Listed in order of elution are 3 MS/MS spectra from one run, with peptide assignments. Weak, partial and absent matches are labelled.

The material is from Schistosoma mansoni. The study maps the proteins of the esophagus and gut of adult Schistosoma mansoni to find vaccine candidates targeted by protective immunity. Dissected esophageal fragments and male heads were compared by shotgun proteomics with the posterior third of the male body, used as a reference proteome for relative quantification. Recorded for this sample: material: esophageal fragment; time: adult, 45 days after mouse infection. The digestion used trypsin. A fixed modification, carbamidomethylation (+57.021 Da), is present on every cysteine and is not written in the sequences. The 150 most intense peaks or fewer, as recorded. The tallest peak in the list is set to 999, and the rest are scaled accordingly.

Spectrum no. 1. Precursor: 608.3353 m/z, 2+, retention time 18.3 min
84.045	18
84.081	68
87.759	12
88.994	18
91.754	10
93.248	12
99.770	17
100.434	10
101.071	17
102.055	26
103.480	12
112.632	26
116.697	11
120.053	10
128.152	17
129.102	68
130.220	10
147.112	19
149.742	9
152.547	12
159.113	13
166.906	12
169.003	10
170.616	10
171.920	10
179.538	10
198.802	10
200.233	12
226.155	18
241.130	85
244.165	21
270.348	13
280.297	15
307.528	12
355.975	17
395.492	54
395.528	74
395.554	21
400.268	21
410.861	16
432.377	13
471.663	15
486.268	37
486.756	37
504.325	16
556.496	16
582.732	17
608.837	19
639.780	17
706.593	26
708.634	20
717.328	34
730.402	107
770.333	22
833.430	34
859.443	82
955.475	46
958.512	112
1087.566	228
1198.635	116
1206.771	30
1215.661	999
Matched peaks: y1+ at 147.112, y2+ at 244.165, y3+ at 400.268, y6+ at 730.402, y7+ at 859.443, y8+ at 958.512, b4+ at 486.268, b6+ at 717.328, b8++ at 486.756, y1-H2O+ at 129.102, y2-H2O+ at 226.155, b2-NH3+ at 241.130, b8-NH3+ at 955.475, parent+ at 1215.661, imm E-H2O at 84.045, imm K-NH3 at 84.081, imm E at 102.055
Sequence: TRVECAVRPK
Confidence: high

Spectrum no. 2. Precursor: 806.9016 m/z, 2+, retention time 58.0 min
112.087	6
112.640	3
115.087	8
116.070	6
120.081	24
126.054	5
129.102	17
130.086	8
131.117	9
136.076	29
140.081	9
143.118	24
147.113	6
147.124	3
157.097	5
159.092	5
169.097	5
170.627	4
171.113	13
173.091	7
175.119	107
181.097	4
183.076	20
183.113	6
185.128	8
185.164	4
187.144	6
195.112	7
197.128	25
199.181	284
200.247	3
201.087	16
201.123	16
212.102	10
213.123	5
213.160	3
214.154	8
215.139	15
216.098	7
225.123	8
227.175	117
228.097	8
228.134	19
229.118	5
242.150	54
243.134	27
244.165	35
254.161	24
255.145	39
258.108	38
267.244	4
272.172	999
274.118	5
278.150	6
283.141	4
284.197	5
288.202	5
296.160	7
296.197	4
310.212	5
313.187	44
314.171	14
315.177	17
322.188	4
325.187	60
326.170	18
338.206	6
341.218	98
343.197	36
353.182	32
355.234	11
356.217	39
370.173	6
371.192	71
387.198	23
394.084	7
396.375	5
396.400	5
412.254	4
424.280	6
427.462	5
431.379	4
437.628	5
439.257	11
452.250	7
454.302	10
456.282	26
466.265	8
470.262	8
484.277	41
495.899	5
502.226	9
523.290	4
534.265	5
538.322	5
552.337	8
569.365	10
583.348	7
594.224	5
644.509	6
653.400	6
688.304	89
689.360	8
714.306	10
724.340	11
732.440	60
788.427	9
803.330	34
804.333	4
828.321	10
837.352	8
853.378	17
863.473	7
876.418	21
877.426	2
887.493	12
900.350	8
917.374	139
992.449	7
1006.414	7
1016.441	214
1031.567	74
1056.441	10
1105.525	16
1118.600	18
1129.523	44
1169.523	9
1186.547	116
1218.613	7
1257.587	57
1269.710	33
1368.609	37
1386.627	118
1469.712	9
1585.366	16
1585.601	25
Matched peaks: y1+ at 175.119, y2+ at 272.172, y3+ at 387.198, y4+ at 502.226, y5+ at 688.304, y6+ at 803.330, y7+ at 917.374, y8+ at 1016.441, y9+ at 1129.523, y10+ at 1186.547, y11+ at 1257.587, y12+ at 1386.627, b2+ at 227.175, b3+ at 356.217, b5+ at 484.277, y2-H2O+ at 254.161, y2-NH3+ at 255.145, y3-NH3+ at 370.173, y7-NH3+ at 900.350, y10-NH3+ at 1169.523, y12-H2O+ at 1368.609, b3-H2O+ at 338.206, b5-H2O+ at 466.265, a2+ at 199.181, a5+ at 456.282, internal-GI-CO at 143.118, internal-GI at 171.113, internal-EA-CO at 173.091, internal-EA-H2O at 183.076, internal-IV-CO at 185.164, internal-EA at 201.087, internal-IV at 213.160, internal-IE-CO at 215.139, internal-IE-H2O at 225.123, internal-AGI at 242.150, internal-IE at 243.134, internal-EAG at 258.108, internal-IEA-H2O at 296.160, internal-IEA at 314.171, internal-AGIV at 341.218, internal-IEAG at 371.192, imm R-NH3 at 112.087, imm W at 159.092, y6+ isotope at 804.333
Sequence: LIEAGIVNDWDDPR
Confidence: high
Probably co-isolated: SGTVPTALVVGLGEASR (2+, m/z 807.45): y7+ at 689.360, y8+ at 788.427, y9+ at 887.493, y13+ at 1269.710

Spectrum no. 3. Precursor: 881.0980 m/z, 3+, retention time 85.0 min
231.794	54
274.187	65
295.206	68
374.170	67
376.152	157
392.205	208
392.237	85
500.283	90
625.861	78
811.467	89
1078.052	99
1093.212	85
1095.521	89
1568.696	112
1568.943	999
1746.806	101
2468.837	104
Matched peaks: y2+ at 274.187, y4+ at 500.283, y7+ at 811.467, b3+ at 374.170
Sequence: [-17.0265]-QVYIPYDLM[+15.9949]VTDYETPITPEVR
Confidence: low